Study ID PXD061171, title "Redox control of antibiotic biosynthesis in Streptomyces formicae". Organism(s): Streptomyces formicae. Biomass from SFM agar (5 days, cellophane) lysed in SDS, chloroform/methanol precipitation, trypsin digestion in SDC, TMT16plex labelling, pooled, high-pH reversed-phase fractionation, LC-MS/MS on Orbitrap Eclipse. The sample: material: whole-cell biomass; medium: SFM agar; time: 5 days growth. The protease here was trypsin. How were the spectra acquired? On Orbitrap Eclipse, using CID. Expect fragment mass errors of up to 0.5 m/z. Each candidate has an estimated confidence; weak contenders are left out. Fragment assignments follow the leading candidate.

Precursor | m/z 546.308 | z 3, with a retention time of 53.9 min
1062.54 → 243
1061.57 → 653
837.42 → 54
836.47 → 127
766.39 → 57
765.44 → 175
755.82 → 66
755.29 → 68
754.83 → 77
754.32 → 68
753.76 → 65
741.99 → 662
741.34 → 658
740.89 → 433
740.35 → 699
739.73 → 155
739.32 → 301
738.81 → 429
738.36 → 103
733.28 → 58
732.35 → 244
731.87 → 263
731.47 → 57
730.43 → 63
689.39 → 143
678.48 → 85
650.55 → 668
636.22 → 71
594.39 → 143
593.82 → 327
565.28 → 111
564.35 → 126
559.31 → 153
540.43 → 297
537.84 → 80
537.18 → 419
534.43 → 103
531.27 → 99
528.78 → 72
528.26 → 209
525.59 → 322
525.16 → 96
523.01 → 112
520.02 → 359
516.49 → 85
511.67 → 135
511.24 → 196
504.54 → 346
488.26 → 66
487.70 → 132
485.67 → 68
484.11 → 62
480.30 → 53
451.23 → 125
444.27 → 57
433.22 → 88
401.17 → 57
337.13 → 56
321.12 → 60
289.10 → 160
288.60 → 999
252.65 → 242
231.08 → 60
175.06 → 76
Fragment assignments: 175.06 y1+; 231.08 b1++; 288.60 b2++; 321.12 y2-NH3+; 337.13 b3++; 401.17 b4++; 433.22 y3-H2O+ or a1+; 451.23 y3+; 480.30 b6++; 528.26 b7-NH3++ or b7-H2O++; 531.27 y9++; 537.18 b7++; 540.43 prec-H2O+++; 559.31 b2-NH3+; 593.82 b8++; 650.55 b9++; 678.48 y5+; 731.87 b10++; 765.44 y6+; 766.39 y6+ M+1; 836.47 y7+; 837.42 y7+ M+1; 1061.57 y9+; 1062.54 y9+ M+1
Hits:
1. (tmtpro)-RDPQASLNLYR, probability 99%
Modifications: a TMTpro tag on the N-terminus
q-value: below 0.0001
Organism: Streptomyces formicae
Observed mass: 1635.902 Da